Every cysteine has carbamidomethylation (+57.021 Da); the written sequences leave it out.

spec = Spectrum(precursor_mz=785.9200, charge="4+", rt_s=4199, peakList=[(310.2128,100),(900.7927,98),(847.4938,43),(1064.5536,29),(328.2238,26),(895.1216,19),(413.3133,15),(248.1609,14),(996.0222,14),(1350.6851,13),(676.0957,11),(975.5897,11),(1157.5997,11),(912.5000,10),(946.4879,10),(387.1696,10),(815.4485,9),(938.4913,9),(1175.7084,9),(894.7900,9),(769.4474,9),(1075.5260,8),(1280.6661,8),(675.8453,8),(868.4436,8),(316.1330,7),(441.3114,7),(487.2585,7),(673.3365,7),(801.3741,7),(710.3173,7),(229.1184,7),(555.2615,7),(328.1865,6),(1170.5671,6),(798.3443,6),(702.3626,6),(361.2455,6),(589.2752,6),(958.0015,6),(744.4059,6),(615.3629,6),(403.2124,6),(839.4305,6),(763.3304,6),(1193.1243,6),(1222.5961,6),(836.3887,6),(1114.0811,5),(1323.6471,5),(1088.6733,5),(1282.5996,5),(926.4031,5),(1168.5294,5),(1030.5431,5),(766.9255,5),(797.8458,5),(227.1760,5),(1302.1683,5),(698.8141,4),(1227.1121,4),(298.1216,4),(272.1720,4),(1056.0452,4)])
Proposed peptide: LTLIPSMASVHSELENNESLKPLFEITK
Reliability: 99%
Mods: none; Molecular formula: C140H230N34O45S; Calculated mass: 3139.6475 Da; Error: +1.1 ppm; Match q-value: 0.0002; Taxon: Photorhabdus laumondii
What each peak is: 248.1609 y2 | 361.2455 y3 | 847.4938 y7 | 975.5897 y8 | 1088.6733 y9 | 1175.7084 y10 | 766.9255 y13^2 | 996.0222 y17^2 | 1064.5536 y18^2 | 1114.0811 y19^2 | 1157.5997 y20^2 | 1193.1243 y21^2 | 839.4305 y22^3 | 1302.1683 y23^2 | 868.4436 y23^3 | 1350.6851 y24^2 | 900.7927 y24^3 | 938.4913 y25^3 | 328.2238 b3 | 441.3114 b4 | 1056.0452 y18-NH3^2 | 310.2128 b3-H2O | 413.3133 a4 | 227.1760 int LI | 298.1216 int PSM-H2O | 316.1330 int PSM | 387.1696 int PSMA | 487.2585 int PLFE
Probable co-eluting peptide: FTTFEMAELVMPR, charge 2, m/z 786.39; its peaks: 272.1720 y2 | 403.2124 y3 | 615.3629 y5 | 744.4059 y6 | 815.4485 y7 | 946.4879 y8 | 1075.5260 y9 | 1222.5961 y10 | 1323.6471 y11

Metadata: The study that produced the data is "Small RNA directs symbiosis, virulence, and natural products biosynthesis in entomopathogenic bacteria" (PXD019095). The specimen is from Photorhabdus laumondii. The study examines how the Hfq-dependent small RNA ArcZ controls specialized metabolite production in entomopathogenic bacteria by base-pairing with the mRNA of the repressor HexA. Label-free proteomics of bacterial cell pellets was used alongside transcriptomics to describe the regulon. Proteins were subjected to digestion with trypsin. Instrument used: Q Exactive.